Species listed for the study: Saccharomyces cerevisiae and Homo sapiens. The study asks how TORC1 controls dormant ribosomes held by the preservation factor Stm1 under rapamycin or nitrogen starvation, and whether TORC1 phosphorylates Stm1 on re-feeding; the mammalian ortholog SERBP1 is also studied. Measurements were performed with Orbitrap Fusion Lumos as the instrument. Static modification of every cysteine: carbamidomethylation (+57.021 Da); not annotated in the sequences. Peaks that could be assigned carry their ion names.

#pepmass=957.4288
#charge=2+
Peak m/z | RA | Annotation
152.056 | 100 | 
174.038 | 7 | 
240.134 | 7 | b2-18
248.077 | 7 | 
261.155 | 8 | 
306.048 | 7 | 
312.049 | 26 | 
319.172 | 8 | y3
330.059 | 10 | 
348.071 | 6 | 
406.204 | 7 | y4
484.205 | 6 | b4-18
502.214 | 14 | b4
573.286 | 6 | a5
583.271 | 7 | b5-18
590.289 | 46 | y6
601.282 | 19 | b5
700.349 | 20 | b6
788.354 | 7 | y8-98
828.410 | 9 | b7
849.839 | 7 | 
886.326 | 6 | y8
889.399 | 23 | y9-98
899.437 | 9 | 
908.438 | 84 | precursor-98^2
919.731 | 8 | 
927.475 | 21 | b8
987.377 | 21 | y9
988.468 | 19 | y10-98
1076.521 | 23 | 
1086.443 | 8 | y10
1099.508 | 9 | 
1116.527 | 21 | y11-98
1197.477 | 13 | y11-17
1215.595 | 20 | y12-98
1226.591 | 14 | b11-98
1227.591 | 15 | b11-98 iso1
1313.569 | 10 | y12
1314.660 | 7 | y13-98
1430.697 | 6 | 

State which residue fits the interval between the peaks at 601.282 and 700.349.
Between the peaks lies a gap of 99.067, matching valine (V), for which the residue mass is 99.068.

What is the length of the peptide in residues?
Length: 17 residues.

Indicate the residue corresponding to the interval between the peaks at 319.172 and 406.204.
Between the peaks lies a gap of 87.032, matching serine (S), for which the residue mass is 87.032.

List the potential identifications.
KEEDVVQVTES[+79.9663]PSSGSR - high, 99%

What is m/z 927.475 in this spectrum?
The ion observed at m/z 927.475 is b8. It represents the first 8 residues (KEEDVVQV), charge 1+.

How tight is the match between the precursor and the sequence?
Calculation gives m/z 957.4280, hence an error of +0.8 ppm.

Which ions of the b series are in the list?
b4, b5, b6, b7 and b8.

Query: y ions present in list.
y3, y4, y6, y8, y9, y10 and y12.